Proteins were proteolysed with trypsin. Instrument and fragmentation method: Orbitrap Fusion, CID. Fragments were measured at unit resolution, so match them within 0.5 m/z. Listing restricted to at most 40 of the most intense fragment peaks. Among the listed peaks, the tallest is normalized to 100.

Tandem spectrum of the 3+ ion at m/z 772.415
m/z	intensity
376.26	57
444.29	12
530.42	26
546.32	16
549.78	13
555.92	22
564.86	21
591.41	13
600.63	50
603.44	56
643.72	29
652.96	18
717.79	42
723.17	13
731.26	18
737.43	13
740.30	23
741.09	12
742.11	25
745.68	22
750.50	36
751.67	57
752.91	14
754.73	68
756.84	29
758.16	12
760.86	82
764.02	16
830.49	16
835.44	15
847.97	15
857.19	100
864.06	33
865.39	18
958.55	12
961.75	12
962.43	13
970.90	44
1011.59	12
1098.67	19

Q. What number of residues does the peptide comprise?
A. 18 residues in total.

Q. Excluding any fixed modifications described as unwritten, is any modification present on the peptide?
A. Yes, it bears a TMT 6/10/11-plex tag on the N-terminus, acetylation on K17 and a TMT 6/10/11-plex tag on K18.

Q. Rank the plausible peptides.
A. [+229.1629]-TDPSSLGATSASFNFGK[+42.0106]K[+229.1629]
Probability correct: 0.99

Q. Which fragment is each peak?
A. b15++ 857.19, y1+ 376.26, y3+ 603.44, b11-H2O++ 600.63, b17++ 970.90, y4+ 750.50, b9++ 530.42, b10-H2O++ 564.86, y7+ 1098.67, b12++ 652.96, b6+ 830.49, y2+ 546.32, b15-H2O++ 847.97, y6+ 1011.59, b8+ 958.55, b17-H2O++ 961.75